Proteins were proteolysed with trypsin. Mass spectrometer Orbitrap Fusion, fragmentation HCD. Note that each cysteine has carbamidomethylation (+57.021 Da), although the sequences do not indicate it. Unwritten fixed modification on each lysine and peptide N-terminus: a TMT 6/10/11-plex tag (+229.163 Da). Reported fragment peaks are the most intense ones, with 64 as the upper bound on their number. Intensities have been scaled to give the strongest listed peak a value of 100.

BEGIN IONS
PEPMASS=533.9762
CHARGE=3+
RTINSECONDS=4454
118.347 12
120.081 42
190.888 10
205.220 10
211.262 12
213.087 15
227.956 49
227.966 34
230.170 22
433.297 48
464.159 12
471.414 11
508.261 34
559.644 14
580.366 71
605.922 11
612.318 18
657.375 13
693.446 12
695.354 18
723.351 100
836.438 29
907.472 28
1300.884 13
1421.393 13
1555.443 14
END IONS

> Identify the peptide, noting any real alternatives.
YDSQIAIFGK
Confidence in the match: 0.99

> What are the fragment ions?
433.30 = y2, 580.37 = y3, 693.45 = y4, 508.26 = b2, 723.35 = b4, 836.44 = b5, 907.47 = b6, 695.35 = a4, 120.08 = imm F, 230.17 = cleaved tag

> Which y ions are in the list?
y2, y3 and y4.

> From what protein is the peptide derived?
E1 ubiquitin-activating enzyme (Uba1, Q8T0L3), residues 587 to 596.

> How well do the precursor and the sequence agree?
From the calculated m/z, 533.9764, an error of -0.4 ppm follows.

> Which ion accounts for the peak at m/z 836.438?
m/z 836.438 represents b5, namely the first 5 residues (YDSQI), charge 1+.